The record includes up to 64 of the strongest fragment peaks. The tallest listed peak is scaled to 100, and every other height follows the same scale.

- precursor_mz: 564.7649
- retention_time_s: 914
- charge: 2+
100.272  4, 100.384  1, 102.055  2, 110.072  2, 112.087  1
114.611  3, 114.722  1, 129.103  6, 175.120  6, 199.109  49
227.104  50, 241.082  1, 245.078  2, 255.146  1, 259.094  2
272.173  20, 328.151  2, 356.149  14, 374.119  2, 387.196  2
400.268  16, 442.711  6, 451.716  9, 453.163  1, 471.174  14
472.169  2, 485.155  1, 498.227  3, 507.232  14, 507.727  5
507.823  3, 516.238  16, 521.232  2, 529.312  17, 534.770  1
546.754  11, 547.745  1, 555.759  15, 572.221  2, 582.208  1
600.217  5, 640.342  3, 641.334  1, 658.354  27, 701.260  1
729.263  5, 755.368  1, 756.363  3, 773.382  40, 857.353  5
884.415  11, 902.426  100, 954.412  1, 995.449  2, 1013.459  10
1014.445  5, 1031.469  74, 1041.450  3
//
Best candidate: PEEDEEKPR
Chance of being right: 0.99
Chemical formula: C46H73N13O20
Precursor error: +5.1 ppm
Bonds covered: 8 of 8
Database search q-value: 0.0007
Neutral mass: 1127.515 Da
Interpreted peaks:
| m/z | ion |
|---|---|
| 902.426 | y7 |
| 1031.469 | y8 |
| 227.104 | b2 |
| 199.109 | a2 |
| 773.382 | y6 |
| 658.354 | y5 |
| 272.173 | y2 |
| 529.312 | y4 |
| 516.238 | y8++ |
| 400.268 | y3 |
| 555.759 | prec-H2O++ |
| 356.149 | b3 |
| 471.174 | b4 |
| 507.232 | y8-H2O++ |
| 884.415 | y7-H2O |
| 1013.459 | y8-H2O |
| 451.716 | y7++ |
| 175.120 | y1 |
| 442.711 | y7-H2O++ |
| 1014.445 | y8-NH3 |
| 600.217 | b5 |
| 729.263 | b6 |
| 507.727 | y8-NH3++ |
| 857.353 | b7 |
| 640.342 | y5-H2O |
| 374.119 | int EED |
| 387.196 | y6++ |
| 259.094 | int EE |
| 102.055 | imm E |
| 572.221 | a5 |
| 245.078 | int ED |
| 328.151 | a3 |
| 641.334 | y5-NH3 |
| 755.368 | y6-H2O |
| 255.146 | y2-NH3 |
| 241.082 | int EE-H2O |
| 453.163 | b4-H2O |
| 954.412 | b8 |
| 112.087 | imm R-NH3 |
| 582.208 | b5-H2O |

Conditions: This sample is of Desulfofundulus sp. TPOSR origin. The sample: strain: TPOSR (DSM 110707); genome: GCF_011393055.1; material: cells; treatment: lactate (20 mM) as electron donor; time: mid-exponential phase. For digestion, trypsin was used. Setup: Orbitrap Exploris 480, HCD.